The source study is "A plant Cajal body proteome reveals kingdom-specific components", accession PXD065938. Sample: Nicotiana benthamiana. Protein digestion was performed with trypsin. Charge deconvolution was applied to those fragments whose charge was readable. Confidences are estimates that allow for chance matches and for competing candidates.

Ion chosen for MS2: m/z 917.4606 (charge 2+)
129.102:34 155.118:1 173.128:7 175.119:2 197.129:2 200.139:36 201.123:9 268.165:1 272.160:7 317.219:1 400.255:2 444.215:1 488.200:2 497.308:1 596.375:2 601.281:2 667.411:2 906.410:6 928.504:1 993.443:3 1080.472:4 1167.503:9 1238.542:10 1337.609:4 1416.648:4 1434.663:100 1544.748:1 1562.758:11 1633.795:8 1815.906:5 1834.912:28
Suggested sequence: TVAKPVASSSPW(ox)YGPDR
Estimated probability: 0.65
Could also be: TVAKPVASSSP(ox)WYGPDR - 0.10
Measured neutral mass: 1832.907 Da
Assignments, assuming the first: 173.13 = a2, 175.12 = y1, 197.13 = internal-PV, 200.14 = internal-AK, 201.12 = b2, 268.17 = internal-PVA, 272.16 = b3, 400.26 = b4, 444.22 = y4, 497.31 = b5, 596.38 = b6, 667.41 = b7, 906.41 = y7, 928.50 = b10, 993.44 = y8, 1080.47 = y9, 1167.50 = y10, 1238.54 = y11, 1337.61 = y12, 1416.65 = y13-H2O, 1434.66 = y13, 1562.76 = y14, 1633.80 = y15